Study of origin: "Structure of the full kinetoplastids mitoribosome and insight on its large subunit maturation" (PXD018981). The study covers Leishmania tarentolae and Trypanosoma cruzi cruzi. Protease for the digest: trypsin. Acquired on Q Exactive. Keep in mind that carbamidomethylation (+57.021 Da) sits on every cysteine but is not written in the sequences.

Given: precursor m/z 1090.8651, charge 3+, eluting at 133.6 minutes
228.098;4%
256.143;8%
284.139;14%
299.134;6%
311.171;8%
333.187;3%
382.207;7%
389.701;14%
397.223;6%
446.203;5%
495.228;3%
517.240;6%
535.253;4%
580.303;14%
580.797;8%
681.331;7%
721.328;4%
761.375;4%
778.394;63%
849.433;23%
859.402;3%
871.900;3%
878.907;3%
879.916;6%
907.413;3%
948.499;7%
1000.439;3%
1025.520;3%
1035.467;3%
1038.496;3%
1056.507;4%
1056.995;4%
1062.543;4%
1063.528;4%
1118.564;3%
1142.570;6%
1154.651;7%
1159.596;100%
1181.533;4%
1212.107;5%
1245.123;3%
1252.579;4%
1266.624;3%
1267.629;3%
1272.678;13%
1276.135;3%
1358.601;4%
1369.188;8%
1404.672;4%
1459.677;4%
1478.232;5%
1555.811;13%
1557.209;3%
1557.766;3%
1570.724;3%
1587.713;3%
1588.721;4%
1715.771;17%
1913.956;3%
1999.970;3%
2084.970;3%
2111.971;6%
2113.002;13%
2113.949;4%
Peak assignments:
m/z 333.187: y3
m/z 778.394: y7
m/z 389.701: y7(2+)
m/z 849.433: y8
m/z 948.499: y9
m/z 1062.543: y10
m/z 1159.596: y11
m/z 580.303: y11(2+)
m/z 1272.678: y12
m/z 1555.811: y14
m/z 1025.520: y18(2+)
m/z 1118.564: y19(2+)
m/z 535.253: b6
m/z 721.328: b7
m/z 1035.467: b9
m/z 1358.601: b11
m/z 1587.713: b13
m/z 1715.771: b14
m/z 2111.971: b17
m/z 1056.507: b17(2+)
m/z 284.139: y5-NH3(2+)
m/z 761.375: y7-NH3
m/z 1142.570: y11-NH3
m/z 1266.624: y21-H2O(2+)
m/z 228.098: b3-H2O
m/z 299.134: b4-H2O
m/z 446.203: b5-H2O
m/z 517.240: b6-H2O
m/z 311.171: internal-PNV
m/z 382.207: internal-PNVA
m/z 397.223: internal-PWL
m/z 495.228: internal-HTQQ
m/z 1588.721: b13 M+1
Peptide call: GTSAFAWQWWHTQQPWLPNVAPPNHTGR
Probability: 0.99
Also possible: none in contention
Mods: none
Calculated monoisotopic mass: 3269.5696 Da
Intensity explained: 73%
Bond coverage: 14 of 27